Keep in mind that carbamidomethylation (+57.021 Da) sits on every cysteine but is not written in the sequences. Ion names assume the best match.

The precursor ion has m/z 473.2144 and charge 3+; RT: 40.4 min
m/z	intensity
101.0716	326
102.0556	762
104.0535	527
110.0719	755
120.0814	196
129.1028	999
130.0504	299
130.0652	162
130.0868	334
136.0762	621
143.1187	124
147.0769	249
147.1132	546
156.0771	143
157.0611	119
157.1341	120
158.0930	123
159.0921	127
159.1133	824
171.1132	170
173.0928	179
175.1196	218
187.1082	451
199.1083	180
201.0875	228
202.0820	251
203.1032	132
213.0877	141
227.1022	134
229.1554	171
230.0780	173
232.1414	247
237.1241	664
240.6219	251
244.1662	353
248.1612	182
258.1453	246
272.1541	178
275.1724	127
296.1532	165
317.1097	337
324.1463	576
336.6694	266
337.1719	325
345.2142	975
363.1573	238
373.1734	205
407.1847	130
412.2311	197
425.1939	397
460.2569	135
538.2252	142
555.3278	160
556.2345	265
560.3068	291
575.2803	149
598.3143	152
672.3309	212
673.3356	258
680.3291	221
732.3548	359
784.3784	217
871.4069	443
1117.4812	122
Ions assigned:
* 147.1132 = y1 +K
* 275.1724 = y2 +Q
* 412.2311 = y3 +H
* 598.3143 = y4 +W
* 784.3784 = y6 +GE
* 871.4069 = y7 +S
* 1117.4812 = y9 +DM
* 187.1082 = b2 +VS
* 129.1028 = y1-H2O
* 130.0868 = y1-NH3
* 258.1453 = y2-NH3
* 159.1133 = a2
* 317.1097 = int(SND)
* 101.0716 = immonium Q
* 102.0556 = immonium E
* 104.0535 = immonium M
* 110.0719 = immonium H
* 159.0921 = immonium W
What it could be:
1. VSNDMSGEWHQK 99%
Formula: C59H88N18O21S; Precursor error: +8.6 ppm; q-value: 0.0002; Protein match: JmjC domain-containing protein (NEMVEDRAFT_v1g244906, A7SFI3); Position in protein: 484-495; Taxon: Nematostella vectensis; Precursor neutral mass: 1416.621 Da

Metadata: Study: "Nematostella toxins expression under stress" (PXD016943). Species of origin: Nematostella vectensis. Sample details: material: whole polyps (3 females pooled); strain: North Carolina population; treatment: control (20 °C, normal conditions). Digestion enzyme: trypsin. Tandem mass spectra were obtained on Q Exactive by means of HCD fragmentation.